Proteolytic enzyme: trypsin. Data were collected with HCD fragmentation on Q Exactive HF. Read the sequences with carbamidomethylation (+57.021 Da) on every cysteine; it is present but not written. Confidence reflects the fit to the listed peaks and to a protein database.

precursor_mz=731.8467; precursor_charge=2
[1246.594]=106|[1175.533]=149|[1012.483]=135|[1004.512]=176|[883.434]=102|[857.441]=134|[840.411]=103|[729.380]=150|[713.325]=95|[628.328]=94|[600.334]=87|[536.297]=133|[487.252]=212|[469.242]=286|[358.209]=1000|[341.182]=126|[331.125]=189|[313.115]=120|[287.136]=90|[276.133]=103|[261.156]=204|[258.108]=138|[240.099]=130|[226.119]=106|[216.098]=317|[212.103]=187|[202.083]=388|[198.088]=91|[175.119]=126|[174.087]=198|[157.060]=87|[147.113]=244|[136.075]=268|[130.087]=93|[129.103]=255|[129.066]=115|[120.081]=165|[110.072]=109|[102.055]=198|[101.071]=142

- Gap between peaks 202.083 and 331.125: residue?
  Gap 129.042: glutamate (E), residue mass 129.043.

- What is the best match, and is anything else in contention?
  NSEQFQEIEPNK
Match confidence: 99%
Also possible: -

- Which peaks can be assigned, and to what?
  358.209 is y3 | 202.083 is b2 | 469.242 is y4-H2O | 129.103 is y1-H2O | 147.113 is y1 | 487.252 is y4 | 261.156 is y2 | 102.055 is imm(E) | 174.087 is a2 | 331.125 is b3 | 212.103 is internal-PN | 1004.512 is y8 | 120.081 is imm(F) | 729.380 is y6 | 101.071 is imm(Q) | 258.108 is internal-EQ | 857.441 is y7 | 240.099 is internal-EQ-H2O | 341.182 is y3-NH3 | 313.115 is b3-H2O | 840.411 is y7-NH3 | 276.133 is internal-QF | 130.087 is y1-NH3 | 600.334 is y5

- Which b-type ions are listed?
  b2 and b3.

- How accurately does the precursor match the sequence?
  With a calculated m/z of 731.8441, the error comes to +3.6 ppm.